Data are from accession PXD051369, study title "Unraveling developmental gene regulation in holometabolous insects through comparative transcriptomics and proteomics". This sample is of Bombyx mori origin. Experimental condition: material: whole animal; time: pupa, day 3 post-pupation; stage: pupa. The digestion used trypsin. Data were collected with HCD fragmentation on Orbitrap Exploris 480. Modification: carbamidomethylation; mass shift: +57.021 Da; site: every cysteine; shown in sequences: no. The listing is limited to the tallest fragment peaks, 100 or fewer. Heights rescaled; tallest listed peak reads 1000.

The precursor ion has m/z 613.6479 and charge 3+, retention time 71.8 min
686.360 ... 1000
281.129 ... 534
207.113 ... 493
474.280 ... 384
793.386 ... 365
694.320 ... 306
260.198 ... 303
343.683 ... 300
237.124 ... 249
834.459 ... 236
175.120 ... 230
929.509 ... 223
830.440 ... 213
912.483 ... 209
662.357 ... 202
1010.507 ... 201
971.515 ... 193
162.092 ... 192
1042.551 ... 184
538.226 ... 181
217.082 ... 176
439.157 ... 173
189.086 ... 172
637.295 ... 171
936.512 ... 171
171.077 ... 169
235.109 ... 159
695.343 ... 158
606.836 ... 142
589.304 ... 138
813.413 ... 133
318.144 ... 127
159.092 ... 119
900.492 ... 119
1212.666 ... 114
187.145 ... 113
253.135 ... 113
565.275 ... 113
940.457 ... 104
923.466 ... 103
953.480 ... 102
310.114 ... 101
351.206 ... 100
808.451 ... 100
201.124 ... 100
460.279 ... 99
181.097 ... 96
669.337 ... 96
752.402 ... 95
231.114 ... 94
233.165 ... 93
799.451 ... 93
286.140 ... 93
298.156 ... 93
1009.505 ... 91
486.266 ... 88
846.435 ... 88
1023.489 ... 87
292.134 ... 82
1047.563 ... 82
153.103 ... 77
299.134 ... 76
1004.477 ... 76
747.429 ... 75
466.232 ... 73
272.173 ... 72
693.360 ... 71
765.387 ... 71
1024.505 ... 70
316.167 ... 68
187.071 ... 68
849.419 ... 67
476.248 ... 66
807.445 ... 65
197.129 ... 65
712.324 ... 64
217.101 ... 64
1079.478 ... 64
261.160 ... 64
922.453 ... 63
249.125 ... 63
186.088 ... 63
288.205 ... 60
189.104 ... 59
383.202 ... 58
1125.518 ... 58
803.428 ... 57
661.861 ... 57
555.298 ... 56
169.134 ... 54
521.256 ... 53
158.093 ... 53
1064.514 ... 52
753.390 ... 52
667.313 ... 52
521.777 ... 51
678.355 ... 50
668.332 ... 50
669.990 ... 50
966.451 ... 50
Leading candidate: FSTYQGLAHSSSIAELK - confident, 99%
Modifications: none; Calculated mass: 1837.9210 Da; Error: +0.5 ppm; Protein: palmitoyl-protein hydrolase (692950, Q2F5Q1); Protein positions: 190-206; Taxon: Bombyx mori; Measured neutral mass: 1837.922 Da; Stretches of unproven order: Y4-Q5, G6-L7, S11-I13, A14-E15, L16-K17
Peaks accounted for: 260.198 is y2; 460.279 is y4; 747.429 is y7; 834.459 is y8; 971.515 is y9; 486.266 is y9++; 1042.551 is y10; 521.777 is y10++; 1212.666 is y12; 606.836 is y12++; 752.402 is y14++; 846.435 is y16++; 235.109 is b2; 661.861 is y13-H2O++; 662.357 is y13-NH3++; 217.101 is b2-H2O; 318.144 is b3-H2O; 207.113 is a2
Likely co-fragmented peptide: DGHEVVGVFTIPDKGNR/3 at m/z 613.98, with 175.120 is y1; 310.114 is b3; 439.157 is b4; 474.280 is y4; 538.226 is b5; 589.304 is y5; 637.295 is b6; 686.360 is y6; 694.320 is b7; 793.386 is b8; 799.451 is y7; 900.492 is y8; 940.457 is b9; 1047.563 is y9